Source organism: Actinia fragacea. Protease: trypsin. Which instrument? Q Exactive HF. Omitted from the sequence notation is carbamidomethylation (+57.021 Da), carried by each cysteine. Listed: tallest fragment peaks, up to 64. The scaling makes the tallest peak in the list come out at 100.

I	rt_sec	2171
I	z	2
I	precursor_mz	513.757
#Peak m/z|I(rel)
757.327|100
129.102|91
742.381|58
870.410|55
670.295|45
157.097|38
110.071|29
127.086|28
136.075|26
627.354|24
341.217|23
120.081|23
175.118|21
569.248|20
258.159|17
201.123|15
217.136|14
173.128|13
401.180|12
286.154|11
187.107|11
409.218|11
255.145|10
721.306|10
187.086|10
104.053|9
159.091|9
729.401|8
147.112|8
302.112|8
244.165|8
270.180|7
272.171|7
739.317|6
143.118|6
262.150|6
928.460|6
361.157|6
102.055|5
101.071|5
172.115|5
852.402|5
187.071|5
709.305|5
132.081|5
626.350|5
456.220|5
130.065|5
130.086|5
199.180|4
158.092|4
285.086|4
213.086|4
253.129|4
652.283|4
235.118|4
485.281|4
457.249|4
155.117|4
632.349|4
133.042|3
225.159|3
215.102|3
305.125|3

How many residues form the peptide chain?
Its length is 9 residues.

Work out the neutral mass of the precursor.
It comes to 1025.499 Da, via (m/z − 1.00728) × 2.

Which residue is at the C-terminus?
It is arginine (R).

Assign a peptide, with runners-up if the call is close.
- GVLSTCFSR | 0.99

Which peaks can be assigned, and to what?
120.081  imm. F
129.102  a2
133.042  imm. C(cam)
157.097  b2
158.092  y1-NH3
173.128  internal LS-CO
175.118  y1
201.123  internal LS
262.150  y2
270.180  b3
409.218  y3
569.248  y4
652.283  y5-H2O
670.295  y5
739.317  y6-H2O
757.327  y6
870.410  y7

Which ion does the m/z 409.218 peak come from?
It is y3 at m/z 409.218: the last 3 residues (FSR), charge 1+.